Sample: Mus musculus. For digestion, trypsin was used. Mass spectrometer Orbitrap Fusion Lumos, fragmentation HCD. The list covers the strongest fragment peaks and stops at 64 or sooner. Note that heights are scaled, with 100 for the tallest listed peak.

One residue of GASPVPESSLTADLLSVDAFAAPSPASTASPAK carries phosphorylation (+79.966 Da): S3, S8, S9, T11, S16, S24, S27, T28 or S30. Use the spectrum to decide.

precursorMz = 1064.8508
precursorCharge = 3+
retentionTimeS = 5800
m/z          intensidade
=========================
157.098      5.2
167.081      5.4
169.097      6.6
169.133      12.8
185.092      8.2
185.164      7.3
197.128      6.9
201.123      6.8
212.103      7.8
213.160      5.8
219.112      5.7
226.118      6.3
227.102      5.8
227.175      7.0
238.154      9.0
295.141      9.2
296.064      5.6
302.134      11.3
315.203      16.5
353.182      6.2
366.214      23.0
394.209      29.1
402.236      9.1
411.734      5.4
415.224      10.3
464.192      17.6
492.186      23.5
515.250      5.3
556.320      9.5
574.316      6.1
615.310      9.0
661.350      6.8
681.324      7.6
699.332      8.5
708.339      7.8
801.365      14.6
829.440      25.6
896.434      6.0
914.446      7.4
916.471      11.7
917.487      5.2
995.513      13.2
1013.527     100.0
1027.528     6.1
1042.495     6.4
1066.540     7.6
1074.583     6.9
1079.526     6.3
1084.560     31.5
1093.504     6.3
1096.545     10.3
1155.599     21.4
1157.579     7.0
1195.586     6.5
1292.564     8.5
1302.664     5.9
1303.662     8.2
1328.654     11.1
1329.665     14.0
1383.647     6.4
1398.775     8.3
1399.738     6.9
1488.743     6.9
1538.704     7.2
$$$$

There is a fit between b3 at 296.064 and b5 at 492.186 and S3, and none between b3 at 296.064 and b5 at 492.186 and S8. b3 at 296.064 and b5 at 492.186 will fit S3 but will not fit S9. The ions b3 at 296.064 and b5 at 492.186 fit S3 and not T11. The modification is placed on S3, which gives GAS[Phospho]PVPESSLTADLLSVDAFAAPSPASTASPAK.

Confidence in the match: 0.98
Peaks accounted for: 1013.527 -> y11 | 1084.560 -> y12 | 394.209 -> b5-H3PO4 | 829.440 -> y9 | 492.186 -> b5 | 1155.599 -> y13 | 464.192 -> a5 | 315.203 -> y3 | 995.513 -> y11-H2O | 169.133 -> internal-PV-CO | 916.471 -> y10 | 302.134 -> internal-SVD | 415.224 -> y9 2+ | 295.141 -> b4-H3PO4 | 402.236 -> y4 | 1303.662 -> y14 13C | 185.092 -> internal-PS | 1066.540 -> y12-H2O | 227.175 -> internal-LL | 1488.743 -> y16 | 197.128 -> internal-PV | 201.123 -> y2-NH3 | 661.350 -> y7 | 169.097 -> internal-AP | 1079.526 -> b12-H3PO4 | 353.182 -> internal-APSP | 574.316 -> y6 | 1302.664 -> y14 | 227.102 -> internal-PE | 219.112 -> internal-AF | 296.064 -> b3 | 167.081 -> internal-PS-H2O | 157.098 -> internal-PS-CO